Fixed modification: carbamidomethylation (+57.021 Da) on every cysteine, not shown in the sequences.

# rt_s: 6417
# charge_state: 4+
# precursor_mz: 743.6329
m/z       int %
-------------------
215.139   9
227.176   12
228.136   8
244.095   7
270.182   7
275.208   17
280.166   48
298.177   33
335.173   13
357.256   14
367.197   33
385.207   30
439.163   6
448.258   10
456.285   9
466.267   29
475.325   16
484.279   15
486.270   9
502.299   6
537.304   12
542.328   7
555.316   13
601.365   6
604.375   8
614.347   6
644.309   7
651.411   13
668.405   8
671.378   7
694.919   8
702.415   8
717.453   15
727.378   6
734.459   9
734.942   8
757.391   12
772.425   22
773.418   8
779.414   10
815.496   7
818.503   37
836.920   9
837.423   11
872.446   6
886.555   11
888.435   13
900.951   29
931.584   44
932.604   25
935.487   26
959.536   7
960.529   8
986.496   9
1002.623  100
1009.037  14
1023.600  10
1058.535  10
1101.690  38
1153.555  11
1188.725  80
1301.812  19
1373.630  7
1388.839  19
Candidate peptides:
1) ILQECLMLGIGADSQDGFHALTVQQVK, probability 0.99
Modified residues: only the fixed ones
Elemental formula: C129H211N35O41S2
Share of listed intensity explained: 21%
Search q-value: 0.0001
Species: Bombyx mori
Measured neutral mass: 2970.502 Da
Order taken from the database: Q3-E4, L8-G9, S14-D16, G17-F18, H19-A20, Q24-K27
Peak annotations: 227.176 is b2; 456.285 is a4; 466.267 is b4-18; 484.279 is b4; 502.299 is y4; 601.365 is y5; 614.347 is y11^2; 644.309 is b5; 702.415 is y6; 727.378 is y13-17^2; 757.391 is b6; 779.414 is y14^2; 815.496 is y7; 836.920 is y15^2; 837.423 is y15^2 isotope; 872.446 is y16^2; 888.435 is b7; 900.951 is y17^2; 1023.600 is y9; 1058.535 is b9

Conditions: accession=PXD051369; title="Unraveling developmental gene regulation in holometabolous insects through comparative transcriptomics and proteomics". Sampled organism(s): Bombyx mori. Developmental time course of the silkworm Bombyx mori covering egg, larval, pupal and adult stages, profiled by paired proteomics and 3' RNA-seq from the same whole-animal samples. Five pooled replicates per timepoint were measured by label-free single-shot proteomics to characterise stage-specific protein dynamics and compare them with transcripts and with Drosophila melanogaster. Conditions of this sample: material: whole animal; time: egg, freshly laid (white); stage: egg. Proteins were digested with trypsin. Spectra were acquired by HCD fragmentation; the instrument was Orbitrap Exploris 480.